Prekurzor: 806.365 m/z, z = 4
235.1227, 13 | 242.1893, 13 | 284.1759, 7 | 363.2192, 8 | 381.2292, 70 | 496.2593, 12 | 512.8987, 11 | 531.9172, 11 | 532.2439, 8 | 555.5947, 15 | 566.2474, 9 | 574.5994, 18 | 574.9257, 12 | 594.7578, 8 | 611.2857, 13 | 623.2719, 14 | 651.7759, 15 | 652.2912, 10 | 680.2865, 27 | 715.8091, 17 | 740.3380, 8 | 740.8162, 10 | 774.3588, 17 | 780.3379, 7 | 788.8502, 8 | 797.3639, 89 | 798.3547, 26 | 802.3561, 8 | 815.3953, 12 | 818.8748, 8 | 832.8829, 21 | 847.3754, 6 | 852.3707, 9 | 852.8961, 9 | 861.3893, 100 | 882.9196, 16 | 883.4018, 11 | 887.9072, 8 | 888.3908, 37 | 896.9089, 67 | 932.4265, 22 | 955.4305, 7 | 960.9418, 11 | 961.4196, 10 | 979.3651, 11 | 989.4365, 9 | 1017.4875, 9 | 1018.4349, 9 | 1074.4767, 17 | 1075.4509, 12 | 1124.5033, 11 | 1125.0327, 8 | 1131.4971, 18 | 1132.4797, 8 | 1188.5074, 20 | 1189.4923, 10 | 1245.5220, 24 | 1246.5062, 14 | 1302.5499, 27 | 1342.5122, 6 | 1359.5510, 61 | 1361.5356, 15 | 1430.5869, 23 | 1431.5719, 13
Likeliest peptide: LKTDNAGDQHGGGGGGGGGAGAAGGGGGGENYDDPHK (confident)
Mods: none
Chemical formula: C128H192N46O53
Calculated monoisotopic mass: 3221.3743 Da
Explained intensity: 82%
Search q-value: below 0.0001
From protein: Heterogeneous nuclear ribonucleoprotein L (HNRNPL, P14866)
Order not shown by the fragments: L1-K2, T3-D8, Q9-G17, G29-E30, H36-K37
Peak identities: {"int PH": 235.1227, "b2": 242.1893, "y2": 284.1759, "y3-H2O": 363.2192, "y3": 381.2292, "y4": 496.2593, "b18^3": 512.8987, "b19^3": 531.9172, "b10-NH3^2": 532.2439, "b20^3": 555.5947, "y10^2": 566.2474, "b21^3": 574.5994, "y11^2": 594.7578, "y5": 611.2857, "y12^2": 623.2719, "y13^2": 651.7759, "y14^2": 680.2865, "y15^2": 715.8091, "b17^2": 740.3380, "y6": 774.3588, "b19-NH3^2": 788.8502, "b19^2": 797.3639, "b8-NH3": 798.3547, "b8": 815.3953, "b20^2": 832.8829, "b21-H2O^2": 852.3707, "b21-NH3^2": 852.8961, "b21^2": 861.3893, "b22-H2O^2": 887.9072, "y7": 888.3908, "b22^2": 896.9089, "b23^2": 932.4265, "b24^2": 960.9418, "b25^2": 989.4365, "y9": 1074.4767, "y10": 1131.4971, "y11": 1188.5074, "y12": 1245.5220, "y13": 1302.5499, "y14-NH3": 1342.5122, "y14": 1359.5510, "y15": 1430.5869, "y34-H2O^2": 1431.5719}

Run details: Organism: Homo sapiens. Protease: trypsin. Instrument: Q Exactive; fragmentation: HCD.